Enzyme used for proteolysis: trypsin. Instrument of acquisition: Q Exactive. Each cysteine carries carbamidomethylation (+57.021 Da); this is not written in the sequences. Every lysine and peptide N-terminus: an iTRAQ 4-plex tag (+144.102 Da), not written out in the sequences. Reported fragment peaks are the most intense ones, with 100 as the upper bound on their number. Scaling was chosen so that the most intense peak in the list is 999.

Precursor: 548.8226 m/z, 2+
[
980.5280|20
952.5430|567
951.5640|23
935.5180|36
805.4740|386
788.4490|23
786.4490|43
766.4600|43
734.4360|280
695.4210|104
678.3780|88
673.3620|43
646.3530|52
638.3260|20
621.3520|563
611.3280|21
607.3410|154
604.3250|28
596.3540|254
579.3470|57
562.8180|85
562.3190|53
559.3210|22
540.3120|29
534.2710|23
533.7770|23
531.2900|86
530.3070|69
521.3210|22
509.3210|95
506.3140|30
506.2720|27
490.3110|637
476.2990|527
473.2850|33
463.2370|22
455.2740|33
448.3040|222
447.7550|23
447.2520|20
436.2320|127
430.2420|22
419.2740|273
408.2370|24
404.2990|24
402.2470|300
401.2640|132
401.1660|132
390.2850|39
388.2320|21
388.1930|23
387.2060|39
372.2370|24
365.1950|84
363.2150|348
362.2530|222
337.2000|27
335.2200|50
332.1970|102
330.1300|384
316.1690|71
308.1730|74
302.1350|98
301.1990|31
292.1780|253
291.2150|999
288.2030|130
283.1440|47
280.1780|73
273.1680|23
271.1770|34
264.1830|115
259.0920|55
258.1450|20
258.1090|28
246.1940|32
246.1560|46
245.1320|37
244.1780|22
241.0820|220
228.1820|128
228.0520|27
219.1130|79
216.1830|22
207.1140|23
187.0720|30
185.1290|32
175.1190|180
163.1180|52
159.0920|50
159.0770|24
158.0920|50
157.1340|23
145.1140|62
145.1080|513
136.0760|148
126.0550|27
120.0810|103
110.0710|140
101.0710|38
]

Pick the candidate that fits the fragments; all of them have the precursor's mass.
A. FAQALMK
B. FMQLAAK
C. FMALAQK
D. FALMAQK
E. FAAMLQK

Answer: D (FALMAQK).

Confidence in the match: 0.99
Assignments:
mz,ion
291.2150,y1+
490.3110,y3+
621.3520,y4+
476.2990,b3+
145.1080,intact tag
805.4740,y6+
363.2150,b2+
402.2470,y2-NH3+
734.4360,y5+
419.2740,y2+
292.1780,b1+
448.3040,a3+
607.3410,b4+
401.2640,y2-H2O+
264.1830,a1+
120.0810,immonium F
678.3780,b5+
316.1690,int. ALM
579.3470,a4+
335.2200,a2+
387.2060,int. ALMA
101.0710,immonium Q
245.1320,int. LM
473.2850,y3-NH3+
185.1290,int. AL
540.3120,precursor-NH3++
604.3250,y4-NH3+
788.4490,y6-NH3+
157.1340,int. AL-CO